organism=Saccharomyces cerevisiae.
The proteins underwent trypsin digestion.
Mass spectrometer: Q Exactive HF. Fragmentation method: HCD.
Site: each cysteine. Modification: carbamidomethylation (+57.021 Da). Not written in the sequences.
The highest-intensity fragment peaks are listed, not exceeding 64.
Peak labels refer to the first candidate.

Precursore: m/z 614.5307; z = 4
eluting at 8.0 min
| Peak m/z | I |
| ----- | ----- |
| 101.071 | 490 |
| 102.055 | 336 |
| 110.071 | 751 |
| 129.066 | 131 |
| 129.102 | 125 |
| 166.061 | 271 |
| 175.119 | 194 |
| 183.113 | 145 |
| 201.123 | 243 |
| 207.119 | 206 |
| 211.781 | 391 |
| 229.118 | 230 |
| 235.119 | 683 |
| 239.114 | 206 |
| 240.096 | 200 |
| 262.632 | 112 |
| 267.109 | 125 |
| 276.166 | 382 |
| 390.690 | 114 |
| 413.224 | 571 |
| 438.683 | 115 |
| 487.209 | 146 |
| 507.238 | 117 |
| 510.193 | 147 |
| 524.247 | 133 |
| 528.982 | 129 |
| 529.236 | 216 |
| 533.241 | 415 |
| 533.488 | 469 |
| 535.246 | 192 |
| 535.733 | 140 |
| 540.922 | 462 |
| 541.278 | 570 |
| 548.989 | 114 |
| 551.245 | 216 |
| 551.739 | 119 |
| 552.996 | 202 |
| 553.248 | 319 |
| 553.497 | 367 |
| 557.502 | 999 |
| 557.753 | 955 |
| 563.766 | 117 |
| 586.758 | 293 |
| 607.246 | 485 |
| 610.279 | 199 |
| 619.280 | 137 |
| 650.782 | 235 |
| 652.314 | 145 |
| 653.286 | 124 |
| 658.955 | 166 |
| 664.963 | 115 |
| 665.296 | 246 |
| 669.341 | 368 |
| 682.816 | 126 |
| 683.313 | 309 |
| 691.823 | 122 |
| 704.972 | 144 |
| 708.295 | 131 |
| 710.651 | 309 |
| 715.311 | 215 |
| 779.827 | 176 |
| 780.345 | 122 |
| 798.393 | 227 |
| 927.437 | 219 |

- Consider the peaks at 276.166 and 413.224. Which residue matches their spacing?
  For a gap of 137.058, the match is histidine (H), with residue mass 137.059.

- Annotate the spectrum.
  y1	175.119
y2	276.166
y3	413.224
y3^2	207.119
y4	541.278
y5	669.341
y6	798.393
y7	927.437
y9^2	563.766
y11^2	691.823
y12^3	507.238
y13^3	540.922
y16^3	664.963
y17^3	710.651
y17^4	533.241
y18^4	557.502
b2	229.118
b11^2	665.296
b14^3	553.248
y4-NH3^2	262.632
y5-NH3	652.314
y6-H2O^2	390.690
y10-NH3^2	619.280
y11-H2O^2	682.816
y11-NH3^2	683.313
a2	201.123
precursor-NH3^4	610.279
PH internal	235.119
TH internal	239.114
HE internal	267.109
HEQD internal	510.193
PHEQD internal	607.246
PHEQDT internal	708.295
immonium Q	101.071
immonium E	102.055
immonium H	110.071
y17^4 M+1	533.488
y18^4 M+1	557.753

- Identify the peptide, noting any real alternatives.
  LDPHEQDTHQQAQEEQQHTR, 0.99